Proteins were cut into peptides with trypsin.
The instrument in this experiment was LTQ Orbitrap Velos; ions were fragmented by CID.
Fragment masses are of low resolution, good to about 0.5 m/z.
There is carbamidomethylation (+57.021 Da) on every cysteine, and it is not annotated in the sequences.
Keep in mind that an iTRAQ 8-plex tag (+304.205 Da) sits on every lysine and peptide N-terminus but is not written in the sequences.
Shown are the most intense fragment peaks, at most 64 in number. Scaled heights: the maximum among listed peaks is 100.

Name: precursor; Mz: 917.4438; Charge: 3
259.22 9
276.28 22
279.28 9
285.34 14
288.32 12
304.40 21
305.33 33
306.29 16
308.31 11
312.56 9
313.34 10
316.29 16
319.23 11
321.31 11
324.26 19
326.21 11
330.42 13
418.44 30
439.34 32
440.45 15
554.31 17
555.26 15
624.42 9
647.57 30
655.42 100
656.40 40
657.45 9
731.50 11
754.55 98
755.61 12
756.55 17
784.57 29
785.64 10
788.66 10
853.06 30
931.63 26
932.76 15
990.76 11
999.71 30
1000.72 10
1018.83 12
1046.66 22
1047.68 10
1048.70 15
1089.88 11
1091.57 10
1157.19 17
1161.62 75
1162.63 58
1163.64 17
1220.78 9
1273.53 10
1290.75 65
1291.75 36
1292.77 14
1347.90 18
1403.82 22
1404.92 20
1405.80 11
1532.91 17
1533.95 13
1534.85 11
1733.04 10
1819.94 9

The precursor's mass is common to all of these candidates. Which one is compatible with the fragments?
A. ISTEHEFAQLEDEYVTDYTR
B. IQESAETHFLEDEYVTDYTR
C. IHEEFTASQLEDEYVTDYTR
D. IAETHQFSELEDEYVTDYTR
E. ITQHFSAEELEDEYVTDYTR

Choice E (ITQHFSAEELEDEYVTDYTR). Ion types: b and y; matched: 13 for A, 13 for B, 14 for C, 14 for D and 21 for E.

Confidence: 0.99
Explained peaks: 276.28 y_2, 439.34 y_3, 554.31 y_4, 655.42 y_5, 754.55 y_6, 1046.66 y_8, 1161.62 y_9, 1290.75 y_10, 1403.82 y_11, 1532.91 y_12, 1733.04 y_14, 1819.94 y_15, 418.44 b_1, 647.57 b_3, 784.57 b_4, 931.63 b_5, 1018.83 b_6, 1089.88 b_7, 1347.90 b_9, 853.06 b_12++, 1048.70 b_15++, 259.22 y_2-NH3, 990.76 a_6 or b_14-NH3++, 656.40 y_5 isotope, 755.61 y_6 isotope, 785.64 b_4 isotope, 932.76 b_5 isotope, 1047.68 y_8 isotope, 1162.63 y_9 isotope, 1291.75 y_10 isotope, 1404.92 y_11 isotope, 1533.95 y_12 isotope